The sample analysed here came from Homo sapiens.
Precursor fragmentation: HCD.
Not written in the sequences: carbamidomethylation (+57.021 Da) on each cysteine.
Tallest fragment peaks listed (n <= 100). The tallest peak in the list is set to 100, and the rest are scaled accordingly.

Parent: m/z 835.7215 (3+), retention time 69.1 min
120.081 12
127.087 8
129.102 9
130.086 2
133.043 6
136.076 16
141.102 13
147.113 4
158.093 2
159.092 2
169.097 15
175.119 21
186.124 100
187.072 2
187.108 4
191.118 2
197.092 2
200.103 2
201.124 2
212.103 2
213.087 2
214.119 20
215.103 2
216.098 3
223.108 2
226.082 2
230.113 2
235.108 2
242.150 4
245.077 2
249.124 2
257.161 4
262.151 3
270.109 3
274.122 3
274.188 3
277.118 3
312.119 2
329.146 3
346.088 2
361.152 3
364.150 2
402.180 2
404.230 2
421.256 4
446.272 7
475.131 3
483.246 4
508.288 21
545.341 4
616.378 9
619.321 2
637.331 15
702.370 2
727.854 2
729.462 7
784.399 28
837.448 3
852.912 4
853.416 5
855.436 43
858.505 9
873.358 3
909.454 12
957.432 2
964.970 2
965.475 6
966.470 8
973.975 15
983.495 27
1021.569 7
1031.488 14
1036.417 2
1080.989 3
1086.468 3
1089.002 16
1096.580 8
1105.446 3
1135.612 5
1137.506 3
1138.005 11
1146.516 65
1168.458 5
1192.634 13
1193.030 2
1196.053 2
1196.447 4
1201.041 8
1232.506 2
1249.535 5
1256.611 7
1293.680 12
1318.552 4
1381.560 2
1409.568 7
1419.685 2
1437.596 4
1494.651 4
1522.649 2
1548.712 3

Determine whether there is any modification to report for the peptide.
No, none to report.

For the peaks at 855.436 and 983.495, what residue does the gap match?
The residue mass of glutamine (Q) is 128.059, which matches the gap of 128.059.

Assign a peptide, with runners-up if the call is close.
NVDDDELREYCIQAFESFVR (near certain, 99%)

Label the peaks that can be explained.
186.124 (a2) | 1146.516 (y18++) | 855.436 (y7) | 784.399 (y6) | 983.495 (y8) | 508.288 (y4) | 175.119 (y1) | 214.119 (b2) | 1089.002 (y17++) | 136.076 (imm. Y) | 637.331 (y5) | 973.975 (y15++) | 1031.488 (y16++) | 909.454 (y14++) | 120.081 (imm. F) | 1138.005 (y18-NH3++) | 966.470 (y8-NH3) | 1096.580 (y9) | 1256.611 (y10) | 1409.568 (b11) | 965.475 (y8-H2O) | 133.043 (imm. C(cam)) | 853.416 (y13++ M+1) | 1249.535 (b10) | 421.256 (y3) | 257.161 (y2-NH3) | 852.912 (y13++) | 242.150 (internal IQ) | 187.108 (internal VD-CO) | 483.246 (y8-H2O++) | 1494.651 (a12) | 329.146 (b3) | 1086.468 (b9) | 277.118 (internal FE) | 1137.506 (y18-H2O++) | 274.122 (internal CI) | 475.131 (internal DDDE) | 274.188 (y2) | 1548.712 (y12) | 404.230 (y3-NH3) | 957.432 (b8) | 197.092 (b2-NH3) | 200.103 (internal QA) | 619.321 (y5-H2O) | 1419.685 (y11) | 346.088 (internal DDD) | 1196.053 (y19++) | 1522.649 (b12) | 245.077 (internal DE) | 215.103 (internal VD) | 235.108 (internal SF) | 364.150 (internal FES) | 1232.506 (b10-NH3) | 249.124 (internal FE-CO) | 312.119 (b3-NH3) | 158.093 (y1-NH3) | 402.180 (internal CIQ) | 1381.560 (a11) | 964.970 (y15-H2O++)

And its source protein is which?
Cullin-associated NEDD8-dissociated protein 1 (CAND1, Q86VP6), residues 265 to 284.

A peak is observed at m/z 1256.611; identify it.
It is y10 at m/z 1256.611: the last 10 residues (CIQAFESFVR), charge 1+.